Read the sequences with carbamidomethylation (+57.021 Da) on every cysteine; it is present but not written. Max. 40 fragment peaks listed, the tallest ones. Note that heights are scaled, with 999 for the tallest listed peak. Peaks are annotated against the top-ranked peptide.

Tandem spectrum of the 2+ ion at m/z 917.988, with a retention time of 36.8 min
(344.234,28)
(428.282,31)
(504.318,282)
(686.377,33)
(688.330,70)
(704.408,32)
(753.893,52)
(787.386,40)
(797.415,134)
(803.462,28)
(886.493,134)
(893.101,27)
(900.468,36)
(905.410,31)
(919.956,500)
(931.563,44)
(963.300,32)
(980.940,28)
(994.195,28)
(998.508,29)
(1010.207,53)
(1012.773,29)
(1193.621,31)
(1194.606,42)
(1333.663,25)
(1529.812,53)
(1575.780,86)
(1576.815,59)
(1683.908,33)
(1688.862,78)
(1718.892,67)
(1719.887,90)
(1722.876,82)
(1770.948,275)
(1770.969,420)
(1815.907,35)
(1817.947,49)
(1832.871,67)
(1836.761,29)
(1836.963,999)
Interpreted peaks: 504.318 is y4, 704.408 is y6 +AE, 803.462 is y7 +V, 931.563 is y8 +K, 1193.621 is y10 +M[+15.9949]D, 753.893 is y13^2 +AIE, 797.415 is y14^2 +S, 1575.780 is b14, 1688.862 is b15 +I, 686.377 is y6-18, 1576.815 is y14-17
First choice: LQSAIEM[+15.9949]DKVAEPFIK, probability 99%
PTMs: oxidation on M7; Elemental formula: C82H135N19O26S; Calculated mass: 1833.9546 Da; Backbone bonds with an ion: 9 of 15; Protein: Uridylate kinase (pyrH, A0A3M7TFI6); Measured neutral mass: 1833.961 Da; Residues whose order the peaks leave open: L1-Q2, A4-E6, M7-D8, A11-E12, P13-F14

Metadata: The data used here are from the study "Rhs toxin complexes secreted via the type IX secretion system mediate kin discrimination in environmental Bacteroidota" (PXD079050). Organism(s): Chryseobacterium nematophagum. Protein digestion was performed with trypsin. Spectra from timsTOF HT.